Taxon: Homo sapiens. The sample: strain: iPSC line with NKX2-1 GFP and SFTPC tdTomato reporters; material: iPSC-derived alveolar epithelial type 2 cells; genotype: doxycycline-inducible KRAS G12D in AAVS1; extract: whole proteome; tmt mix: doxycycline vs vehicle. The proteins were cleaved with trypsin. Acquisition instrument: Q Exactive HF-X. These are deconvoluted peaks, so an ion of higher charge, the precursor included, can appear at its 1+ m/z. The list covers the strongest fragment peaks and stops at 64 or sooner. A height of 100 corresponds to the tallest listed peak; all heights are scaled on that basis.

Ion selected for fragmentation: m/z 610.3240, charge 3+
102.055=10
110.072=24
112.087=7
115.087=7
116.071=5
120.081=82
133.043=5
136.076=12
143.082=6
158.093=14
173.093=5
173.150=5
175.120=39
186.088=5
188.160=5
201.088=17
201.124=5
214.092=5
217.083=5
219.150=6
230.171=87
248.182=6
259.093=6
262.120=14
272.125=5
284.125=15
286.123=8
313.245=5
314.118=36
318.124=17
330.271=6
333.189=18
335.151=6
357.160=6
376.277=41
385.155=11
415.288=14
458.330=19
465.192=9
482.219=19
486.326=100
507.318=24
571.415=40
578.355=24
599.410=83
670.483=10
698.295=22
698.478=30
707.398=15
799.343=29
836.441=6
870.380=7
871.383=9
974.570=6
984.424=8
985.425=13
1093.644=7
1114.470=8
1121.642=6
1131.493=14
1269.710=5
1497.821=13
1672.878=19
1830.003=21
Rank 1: K[+229.1629]GAIVFNATSEFC[+57.0215]R (0.50) or [+229.1629]-KGAIVFNATSEFC[+57.0215]R (0.50)
Source protein: U4/U6.U5 tri-snRNP-associated protein 1 (SART1, O43290)
Explained peaks for the first candidate:
486.326 → b3+
230.171 → whole tag
599.410 → b4+
120.081 → immonium F
571.415 → a4+
175.120 → y1+
698.478 → b5+
799.343 → y6+
698.295 → y5+
458.330 → a3+
482.219 → y3+
318.124 → y2-NH3+
1131.493 → y9+
158.093 → y1-NH3+
415.288 → b2+
262.120 → FN internal
102.055 → immonium E
670.483 → a5+
465.192 → y3-NH3+
984.424 → y8+
1114.470 → y9-NH3+
870.380 → y7+
112.087 → immonium R-NH3
330.271 → a1+
335.151 → y2+
133.043 → immonium C(cam)
173.093 → AT internal
186.088 → NA internal
217.083 → SE internal